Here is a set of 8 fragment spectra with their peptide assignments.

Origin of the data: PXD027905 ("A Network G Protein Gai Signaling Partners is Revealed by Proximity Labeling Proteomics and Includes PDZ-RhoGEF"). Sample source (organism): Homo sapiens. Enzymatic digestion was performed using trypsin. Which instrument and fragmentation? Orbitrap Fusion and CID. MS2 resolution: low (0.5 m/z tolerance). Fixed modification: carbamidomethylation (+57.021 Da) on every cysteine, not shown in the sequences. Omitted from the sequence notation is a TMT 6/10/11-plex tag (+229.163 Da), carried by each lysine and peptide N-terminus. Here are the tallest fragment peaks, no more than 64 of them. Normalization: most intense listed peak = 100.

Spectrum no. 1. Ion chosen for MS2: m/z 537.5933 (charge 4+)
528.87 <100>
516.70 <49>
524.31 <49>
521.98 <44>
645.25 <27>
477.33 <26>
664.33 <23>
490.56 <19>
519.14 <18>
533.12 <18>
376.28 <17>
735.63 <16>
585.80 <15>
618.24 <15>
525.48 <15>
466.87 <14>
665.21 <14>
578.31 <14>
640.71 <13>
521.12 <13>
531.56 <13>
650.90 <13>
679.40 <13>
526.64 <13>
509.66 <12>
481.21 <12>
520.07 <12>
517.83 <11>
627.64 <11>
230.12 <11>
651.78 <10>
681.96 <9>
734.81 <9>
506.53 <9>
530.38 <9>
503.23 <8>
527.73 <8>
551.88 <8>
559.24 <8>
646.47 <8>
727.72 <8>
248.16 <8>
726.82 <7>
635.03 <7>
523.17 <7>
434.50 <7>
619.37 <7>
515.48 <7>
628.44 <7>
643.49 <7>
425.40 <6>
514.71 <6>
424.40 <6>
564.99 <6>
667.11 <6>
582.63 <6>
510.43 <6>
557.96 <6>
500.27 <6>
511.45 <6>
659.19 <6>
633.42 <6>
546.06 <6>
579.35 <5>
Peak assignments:
376.28,y1 +K
477.33,y2 +T
578.31,y3 +T
679.40,y4 +T
424.40,y6²⁺ +PA
650.90,b7²⁺
524.31,b10³⁺ +PAT
579.35,y3 M+1
First choice: KFSRPLLPATTTK [high]
Modified residues: only the fixed ones; Mass error: -0.3 ppm; Protein: PH and SEC7 domain-containing protein 3 (PSD3, Q9NYI0); Protein's organism: Homo sapiens

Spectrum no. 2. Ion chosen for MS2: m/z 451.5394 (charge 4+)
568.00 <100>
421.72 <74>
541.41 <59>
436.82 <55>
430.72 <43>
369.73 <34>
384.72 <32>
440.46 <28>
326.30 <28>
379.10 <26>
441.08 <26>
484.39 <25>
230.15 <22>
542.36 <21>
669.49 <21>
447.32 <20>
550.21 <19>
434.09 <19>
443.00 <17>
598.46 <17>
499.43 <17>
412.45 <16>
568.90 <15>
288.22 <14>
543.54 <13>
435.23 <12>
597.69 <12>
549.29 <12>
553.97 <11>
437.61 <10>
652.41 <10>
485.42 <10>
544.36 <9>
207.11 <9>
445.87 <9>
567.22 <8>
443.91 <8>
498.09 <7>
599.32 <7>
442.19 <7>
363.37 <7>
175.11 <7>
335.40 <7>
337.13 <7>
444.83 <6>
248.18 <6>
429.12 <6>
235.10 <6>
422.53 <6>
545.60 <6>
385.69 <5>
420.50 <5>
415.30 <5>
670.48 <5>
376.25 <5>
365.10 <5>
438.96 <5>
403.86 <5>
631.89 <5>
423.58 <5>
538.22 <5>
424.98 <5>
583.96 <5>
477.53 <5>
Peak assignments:
175.11,y1 +R
288.22,y2 +L
484.39,y4 +PV
541.41,y5 +G
669.49,y6 +Q
335.40,y6²⁺
403.86,y7²⁺ +H
499.43,b5²⁺
568.00,b6²⁺ +H
447.32,precursor-H2O⁴⁺
485.42,y4 M+1
542.36,y5 M+1
670.48,y6 M+1
First choice: LSLKPHQGPVLR [high]
Modified residues: only the fixed ones; Mass error: -0.6 ppm; Protein: PHD finger protein 12 (PHF12, Q96QT6); Protein's organism: Homo sapiens

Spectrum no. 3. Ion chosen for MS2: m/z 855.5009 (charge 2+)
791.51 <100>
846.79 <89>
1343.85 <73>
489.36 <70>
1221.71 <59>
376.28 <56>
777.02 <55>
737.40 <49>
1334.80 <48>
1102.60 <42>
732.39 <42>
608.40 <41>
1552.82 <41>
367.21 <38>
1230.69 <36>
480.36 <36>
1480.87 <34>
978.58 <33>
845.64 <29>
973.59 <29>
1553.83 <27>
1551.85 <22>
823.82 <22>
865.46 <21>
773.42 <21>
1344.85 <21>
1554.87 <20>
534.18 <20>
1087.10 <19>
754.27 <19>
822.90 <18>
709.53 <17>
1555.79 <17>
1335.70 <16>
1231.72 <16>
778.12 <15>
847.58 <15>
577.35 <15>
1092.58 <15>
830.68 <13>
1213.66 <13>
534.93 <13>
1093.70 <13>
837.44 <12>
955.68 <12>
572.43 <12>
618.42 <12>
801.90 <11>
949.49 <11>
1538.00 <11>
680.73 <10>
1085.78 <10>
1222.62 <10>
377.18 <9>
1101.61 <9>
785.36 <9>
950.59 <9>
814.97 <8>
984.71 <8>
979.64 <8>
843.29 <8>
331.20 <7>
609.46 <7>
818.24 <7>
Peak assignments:
376.28,y1 +K
489.36,y2 +L
618.42,y3 +E
732.39,y4 +N
845.64,y5 +L
973.59,y6 +Q
1102.60,y7 +E
1230.69,y8 +Q
1343.85,y9 +L
367.21,b1 +H
480.36,b2 +L
608.40,b3 +Q
737.40,b4 +E
865.46,b5 +Q
978.58,b6 +L
1092.58,b7 +N
1221.71,b8 +E
1334.80,b9 +L
955.68,y6-H2O
1213.66,y8-NH3
837.44,a5
846.79,precursor-H2O²⁺
377.18,y1 M+1
609.46,b3 M+1
979.64,b6 M+1
1093.70,b7 M+1
1222.62,b8 M+1
1231.72,y8 M+1
1335.70,b9 M+1
1344.85,y9 M+1
First choice: HLQEQLNELK [high]
Modified residues: only the fixed ones; Mass error: -0.3 ppm; Protein: Merlin (NF2, P35240); Protein's organism: Homo sapiens

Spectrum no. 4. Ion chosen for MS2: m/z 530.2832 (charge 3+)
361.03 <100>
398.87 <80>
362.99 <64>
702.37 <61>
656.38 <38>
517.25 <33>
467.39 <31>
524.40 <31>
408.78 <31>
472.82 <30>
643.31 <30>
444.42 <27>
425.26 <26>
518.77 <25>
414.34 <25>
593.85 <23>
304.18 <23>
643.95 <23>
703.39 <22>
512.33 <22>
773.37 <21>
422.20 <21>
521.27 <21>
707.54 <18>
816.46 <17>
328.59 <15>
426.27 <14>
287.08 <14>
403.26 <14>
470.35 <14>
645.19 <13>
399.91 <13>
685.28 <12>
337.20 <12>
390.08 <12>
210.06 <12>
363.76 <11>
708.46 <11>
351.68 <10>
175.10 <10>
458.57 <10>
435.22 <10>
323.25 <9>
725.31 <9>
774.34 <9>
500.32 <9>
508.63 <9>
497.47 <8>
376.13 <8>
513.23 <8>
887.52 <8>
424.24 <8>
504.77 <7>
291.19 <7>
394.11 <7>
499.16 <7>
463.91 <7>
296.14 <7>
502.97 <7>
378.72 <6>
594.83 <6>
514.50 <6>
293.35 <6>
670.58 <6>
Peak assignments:
175.10,y1 +R
304.18,y2 +E
403.26,y3 +V
517.25,y4 +N
323.25,y5²⁺ +Q
702.37,y6 +G
351.68,y6²⁺
773.37,y7 +A
467.39,y8²⁺ +C
414.34,b2 +AI
656.38,b4 +LE
816.46,b5 +C
408.78,b5²⁺
887.52,b6 +A
444.42,b6²⁺
472.82,b7²⁺ +G
593.85,b9²⁺ +QN
643.31,b10²⁺ +V
435.22,b6-H2O²⁺
463.91,b7-H2O²⁺
524.40,precursor-H2O³⁺
703.39,y6 M+1
774.34,y7 M+1
First choice: AILECAGQNVER [high]
Modified residues: only the fixed ones; Mass error: +2.3 ppm; Protein: Protein mono-ADP-ribosyltransferase PARP14 (PARP14, Q460N5); Protein's organism: Homo sapiens

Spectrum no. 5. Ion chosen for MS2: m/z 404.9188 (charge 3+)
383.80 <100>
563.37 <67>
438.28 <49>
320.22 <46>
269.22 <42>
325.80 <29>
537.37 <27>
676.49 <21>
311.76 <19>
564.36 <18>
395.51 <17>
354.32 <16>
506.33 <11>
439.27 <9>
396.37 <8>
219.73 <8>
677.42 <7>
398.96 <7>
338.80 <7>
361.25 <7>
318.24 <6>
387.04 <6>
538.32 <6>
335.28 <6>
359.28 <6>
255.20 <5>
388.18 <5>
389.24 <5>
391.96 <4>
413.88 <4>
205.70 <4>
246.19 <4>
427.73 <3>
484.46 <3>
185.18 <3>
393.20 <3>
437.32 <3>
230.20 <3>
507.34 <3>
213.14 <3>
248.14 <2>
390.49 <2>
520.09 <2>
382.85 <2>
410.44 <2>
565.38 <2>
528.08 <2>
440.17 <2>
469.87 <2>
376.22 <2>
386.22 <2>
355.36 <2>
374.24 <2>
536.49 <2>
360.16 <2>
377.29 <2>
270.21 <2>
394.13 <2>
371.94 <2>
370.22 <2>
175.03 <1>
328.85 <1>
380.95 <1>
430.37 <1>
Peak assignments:
246.19,y2 +AR
359.28,y3 +L
506.33,y4 +F
563.37,y5 +G
676.49,y6 +L
338.80,y6²⁺
438.28,b2 +AH
537.37,b3 +V
269.22,b3²⁺
325.80,b4²⁺ +L
354.32,b5²⁺ +G
484.46,b7²⁺ +FL
360.16,y3 M+1
439.27,b2 M+1
507.34,y4 M+1
538.32,b3 M+1
564.36,y5 M+1
677.42,y6 M+1
First choice: AHVLGFLAR [high]
Modified residues: only the fixed ones; Mass error: +0.3 ppm; Protein: Unconventional myosin-X (MYO10, Q9HD67); Protein's organism: Homo sapiens

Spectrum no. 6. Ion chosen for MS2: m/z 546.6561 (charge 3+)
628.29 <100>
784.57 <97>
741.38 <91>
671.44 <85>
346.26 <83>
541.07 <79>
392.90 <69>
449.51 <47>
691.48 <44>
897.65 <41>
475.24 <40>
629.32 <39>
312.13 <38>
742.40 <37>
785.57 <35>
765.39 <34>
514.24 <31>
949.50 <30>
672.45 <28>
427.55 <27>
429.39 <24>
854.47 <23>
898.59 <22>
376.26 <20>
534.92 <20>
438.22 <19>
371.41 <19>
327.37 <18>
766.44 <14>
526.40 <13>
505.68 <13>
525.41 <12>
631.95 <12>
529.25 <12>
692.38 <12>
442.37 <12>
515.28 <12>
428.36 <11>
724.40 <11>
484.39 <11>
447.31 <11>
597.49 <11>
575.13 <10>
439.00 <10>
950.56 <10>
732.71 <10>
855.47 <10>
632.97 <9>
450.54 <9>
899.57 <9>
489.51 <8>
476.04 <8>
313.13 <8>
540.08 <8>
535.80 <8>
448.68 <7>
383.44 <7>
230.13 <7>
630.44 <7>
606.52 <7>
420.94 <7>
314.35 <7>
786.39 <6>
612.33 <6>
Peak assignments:
312.13,y2 +HR
514.24,y4 +SD
628.29,y5 +N
741.38,y6 +L
371.41,y6²⁺
854.47,y7 +L
484.39,y8²⁺ +L
442.37,b2 +VL
671.44,b4 +TQ
784.57,b5 +L
897.65,b6 +L
449.51,b6²⁺
606.52,b9²⁺ +LNS
732.71,b11²⁺ +DH
949.50,y8-H2O
525.41,b3-H2O
597.49,b9-H2O²⁺
515.28,y4 M+1
629.32,y5 M+1
672.45,b4 M+1
742.40,y6 M+1
785.57,b5 M+1
855.47,y7 M+1
898.59,b6 M+1
950.56,y8-H2O M+1
First choice: VLTQLLLNSDHR [high]
Modified residues: only the fixed ones; Mass error: +0.1 ppm; Protein: Protein odr-4 homolog (ODR4, Q5SWX8); Protein's organism: Homo sapiens

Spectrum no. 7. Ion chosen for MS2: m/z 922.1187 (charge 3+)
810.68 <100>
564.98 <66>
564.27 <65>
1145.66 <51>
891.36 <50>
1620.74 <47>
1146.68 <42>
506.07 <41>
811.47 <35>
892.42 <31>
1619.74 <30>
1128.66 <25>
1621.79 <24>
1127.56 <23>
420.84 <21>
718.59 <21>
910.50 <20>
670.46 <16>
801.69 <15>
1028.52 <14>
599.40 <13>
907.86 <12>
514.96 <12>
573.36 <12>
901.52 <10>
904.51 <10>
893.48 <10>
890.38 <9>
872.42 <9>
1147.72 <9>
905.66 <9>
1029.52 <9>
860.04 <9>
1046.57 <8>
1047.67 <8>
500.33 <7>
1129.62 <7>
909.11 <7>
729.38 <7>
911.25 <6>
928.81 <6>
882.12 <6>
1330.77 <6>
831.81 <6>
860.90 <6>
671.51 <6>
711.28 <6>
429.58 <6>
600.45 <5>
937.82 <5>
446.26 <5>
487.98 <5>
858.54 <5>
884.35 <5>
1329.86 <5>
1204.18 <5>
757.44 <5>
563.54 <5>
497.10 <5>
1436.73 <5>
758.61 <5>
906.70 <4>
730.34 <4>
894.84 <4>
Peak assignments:
446.26,y4
891.36,y8
718.59,y13²⁺
1619.74,y15 +PS
810.68,y15²⁺
860.04,y16²⁺ +V
910.50,y17²⁺ +T
500.33,b3 +AQA
599.40,b4 +V
670.46,b5 +A
757.44,b6 +S
858.54,b7 +T
1046.57,b9 +ST
1145.66,b10 +V
573.36,b10²⁺
1329.86,b12 +PS
872.42,b16²⁺
901.52,y17-H2O²⁺
1028.52,b9-H2O
1127.56,b10-H2O
1128.66,b10-NH3
600.45,b4 M+1
671.51,b5 M+1
892.42,y8 M+1
1129.62,b10-NH3 M+1
1146.68,b10 M+1
First choice: AQAVASTSTVPSPSQTMPSCTSPSR [high]
Modified residues: only the fixed ones; Mass error: -1.0 ppm; Protein: AN1-type zinc finger protein 2B (ZFAND2B, Q8WV99); Protein's organism: Homo sapiens

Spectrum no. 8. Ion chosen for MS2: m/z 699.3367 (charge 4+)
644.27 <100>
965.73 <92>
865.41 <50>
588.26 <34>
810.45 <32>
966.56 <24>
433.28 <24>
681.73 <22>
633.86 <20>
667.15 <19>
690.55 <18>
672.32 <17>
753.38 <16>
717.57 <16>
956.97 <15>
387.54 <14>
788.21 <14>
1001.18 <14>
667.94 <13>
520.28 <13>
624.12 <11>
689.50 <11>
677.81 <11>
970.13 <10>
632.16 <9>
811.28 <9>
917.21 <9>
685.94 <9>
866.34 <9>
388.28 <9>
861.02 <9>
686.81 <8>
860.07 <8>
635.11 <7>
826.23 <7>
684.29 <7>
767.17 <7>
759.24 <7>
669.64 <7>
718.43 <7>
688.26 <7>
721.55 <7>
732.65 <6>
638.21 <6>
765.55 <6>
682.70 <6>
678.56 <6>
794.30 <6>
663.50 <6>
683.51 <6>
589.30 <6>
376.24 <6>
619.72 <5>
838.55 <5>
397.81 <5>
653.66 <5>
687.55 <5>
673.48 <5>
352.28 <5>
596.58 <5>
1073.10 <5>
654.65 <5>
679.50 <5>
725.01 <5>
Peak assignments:
376.24,y4
433.28,y5 +G
520.28,y6 +S
717.57,y15²⁺
767.17,y16²⁺ +V
810.45,y17²⁺ +S
917.21,y19²⁺ +NV
965.73,y20²⁺ +P
644.27,y20³⁺
1001.18,y21²⁺ +A
794.30,b5
865.41,b6 +A
588.26,b9²⁺ +PNV
866.34,b6 M+1
First choice: MSGECAPNVSVSVSTSHTTISGGGSR [high]
Modified residues: only the fixed ones; Mass error: -1.7 ppm; Protein: Keratin, type II cytoskeletal 1 (KRT1, P04264); Protein's organism: Homo sapiens